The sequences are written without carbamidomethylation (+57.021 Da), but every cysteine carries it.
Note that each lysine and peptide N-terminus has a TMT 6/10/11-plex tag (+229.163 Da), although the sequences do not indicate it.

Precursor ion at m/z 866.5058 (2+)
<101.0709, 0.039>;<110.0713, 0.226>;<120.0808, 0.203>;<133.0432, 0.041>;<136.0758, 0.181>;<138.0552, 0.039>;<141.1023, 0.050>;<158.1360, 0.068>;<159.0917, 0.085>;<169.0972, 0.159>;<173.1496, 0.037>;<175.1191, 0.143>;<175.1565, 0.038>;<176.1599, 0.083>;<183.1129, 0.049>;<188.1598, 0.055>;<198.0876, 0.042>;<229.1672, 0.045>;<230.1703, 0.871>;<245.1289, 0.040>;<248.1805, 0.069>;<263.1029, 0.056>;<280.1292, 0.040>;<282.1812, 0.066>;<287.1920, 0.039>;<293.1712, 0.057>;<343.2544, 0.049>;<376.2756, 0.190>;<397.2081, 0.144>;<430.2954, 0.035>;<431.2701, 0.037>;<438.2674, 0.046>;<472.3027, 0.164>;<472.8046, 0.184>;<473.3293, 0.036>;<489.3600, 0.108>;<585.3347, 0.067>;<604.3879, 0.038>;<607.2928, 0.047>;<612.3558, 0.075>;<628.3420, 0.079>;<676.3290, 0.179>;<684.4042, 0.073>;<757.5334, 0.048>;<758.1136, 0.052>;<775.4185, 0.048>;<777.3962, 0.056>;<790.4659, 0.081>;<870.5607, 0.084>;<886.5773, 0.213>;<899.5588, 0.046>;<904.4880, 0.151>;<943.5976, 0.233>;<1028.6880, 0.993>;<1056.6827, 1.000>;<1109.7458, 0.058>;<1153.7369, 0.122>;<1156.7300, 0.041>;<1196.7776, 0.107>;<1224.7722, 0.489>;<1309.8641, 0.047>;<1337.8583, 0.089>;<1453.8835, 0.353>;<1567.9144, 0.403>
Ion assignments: 120.08: immonium F, 230.17: whole tag, 263.10: y2-17, 280.13: y2, 282.18: int(IPA), 287.19: b1, 397.21: int(EGIP), 676.33: y6, 757.53: b3, 886.58: b4, 943.60: b5, 1028.69: a6, 1056.68: b6, 1153.74: b7, 1196.78: a8, 1224.77: b8, 1309.86: a9, 1337.86: b9
Assignment: GLKEGIPALDNF
P(correct): 99%
Modified residues: only the fixed ones; Precursor mass error: -0.1 ppm; Explained intensity: 54%; Bonds covered: 9 of 11; From protein: Elongation factor 2 (EEF2, P13639); Organism: Homo sapiens; Specificity: one end was not made by the enzyme

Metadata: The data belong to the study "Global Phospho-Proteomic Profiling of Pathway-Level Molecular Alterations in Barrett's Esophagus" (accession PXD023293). Sample: Homo sapiens. Conditions of this sample: material: esophageal biopsy; multiplexed: Barrett's esophagus, paired adjacent normal and non-Barrett's control biopsies. Proteolytic enzyme: trypsin. Tandem mass spectra were obtained on Q Exactive HF-X. Peaks come from MaxQuant's processed lists, in which most multiply charged fragments are given as 1+.